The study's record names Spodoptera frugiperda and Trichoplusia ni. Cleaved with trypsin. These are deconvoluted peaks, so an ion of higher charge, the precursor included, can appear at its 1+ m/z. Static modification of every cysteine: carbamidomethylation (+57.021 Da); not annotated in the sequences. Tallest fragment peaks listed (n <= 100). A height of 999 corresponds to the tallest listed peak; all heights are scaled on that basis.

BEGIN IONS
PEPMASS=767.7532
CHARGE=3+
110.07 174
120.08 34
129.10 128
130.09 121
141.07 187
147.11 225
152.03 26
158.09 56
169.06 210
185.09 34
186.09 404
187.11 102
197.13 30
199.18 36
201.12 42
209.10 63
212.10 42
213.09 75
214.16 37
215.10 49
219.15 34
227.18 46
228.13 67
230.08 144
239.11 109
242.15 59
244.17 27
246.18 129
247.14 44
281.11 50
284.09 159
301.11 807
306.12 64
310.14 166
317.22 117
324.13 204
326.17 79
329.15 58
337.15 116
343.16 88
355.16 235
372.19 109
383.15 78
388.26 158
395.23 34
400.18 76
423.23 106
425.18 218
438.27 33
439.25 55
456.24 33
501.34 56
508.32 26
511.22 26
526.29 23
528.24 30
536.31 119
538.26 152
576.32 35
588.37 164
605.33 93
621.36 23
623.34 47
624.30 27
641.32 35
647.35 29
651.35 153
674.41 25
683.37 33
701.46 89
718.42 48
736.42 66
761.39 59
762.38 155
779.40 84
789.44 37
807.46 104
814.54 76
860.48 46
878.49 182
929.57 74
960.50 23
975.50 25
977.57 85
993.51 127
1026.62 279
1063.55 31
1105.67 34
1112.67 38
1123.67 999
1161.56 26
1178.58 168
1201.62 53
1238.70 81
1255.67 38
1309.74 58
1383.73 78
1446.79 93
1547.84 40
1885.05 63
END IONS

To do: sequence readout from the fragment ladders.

The precursor ion (m/z 767.7532, charge 3+) has a neutral mass of 2300.238 Da.

Here is the y series, read from the C-terminus and starting from water plus a proton (19.018):
y1 147.11: +128.09 = K
y2 246.18: +99.07 = V
y3 317.22: +71.04 = A
y4 388.26: +71.04 = A
y5 501.34: +113.08 = L/I
y6 588.37: +87.03 = S
y7 701.46: +113.09 = L/I
y8 814.54: +113.08 = L/I
y9 929.57: +115.03 = D
y10 1026.62: +97.05 = P
y11 1123.67: +97.05 = P
y12 1238.70: +115.03 = D
y13 1309.74: +71.04 = A
y14 1446.79: +137.05 = H
y15 1547.84: +101.05 = T
Last y -> MH+ (whole peptide): 753.41 = a stretch of undetermined residues

The b series goes from the N-terminus, and its starting value is a proton (1.007):
b2 186.09: +185.08 = tentatively A + N, or G + Q, order unknown
b3 301.11: +115.02 = D
b4 400.18: +99.07 = V
b5 528.24: +128.06 = Q
b6 641.32: +113.08 = L/I
b? 1063.55: +422.23 = a stretch of undetermined residues
b? 1178.58: +115.03 = D

From b 641.32, y 1547.84 and the neutral mass: 113.09 = L/I

That gives <185.08>DVQLLTHADPPDLLSLAAVK; these steps do not settle the rest. Mass does not tell L from I, so L stands for either.

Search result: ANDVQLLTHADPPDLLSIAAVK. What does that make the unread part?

AN accounts for the 185.08 gap (calc. 185.080).
Calculated mass 2300.238 Da; observed 2300.238 Da.

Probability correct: 0.99
Explained peaks: 110.07: immonium H, 129.10: y1-H2O, 130.09: y1-NH3, 147.11: y1, 158.09: a2, 169.06: b2-NH3, 185.09: int(DP-CO), 186.09: b2, 187.11: int(DV-CO), 199.18: int(LL-CO), 201.12: int(LS), 209.10: int(HA), 213.09: int(DP), 214.16: int(QL-CO), 215.10: int(DV), 227.18: int(LL), 228.13: int(VQ), 230.08: int(ND), 239.11: int(TH), 242.15: int(QL), 246.18: y2, 284.09: b3-NH3, 301.11: b3, 310.14: int(DPP), 317.22: y3, 324.13: int(HAD), 326.17: int(PDL), 329.15: int(NDV), 343.16: int(DVQ), 372.19: a4, 383.15: b4-NH3, 388.26: y4, 400.18: b4, 423.23: int(PPDL), 425.18: int(THAD), 439.25: int(PDLL), 501.34: y5, 511.22: b5-NH3, 526.29: int(PDLLS), 528.24: b5, 588.37: y6, 623.34: int(PPDLLS), 624.30: b6-NH3, 641.32: b6, 701.46: y7, 814.54: y8, 929.57: y9, 975.50: b9-NH3, 1026.62: y10, 1063.55: b10, 1105.67: y11-H2O, 1123.67: y11, 1161.56: b11-NH3, 1178.58: b11, 1238.70: y12, 1309.74: y13, 1446.79: y14, 1547.84: y15, 1885.05: y18-NH3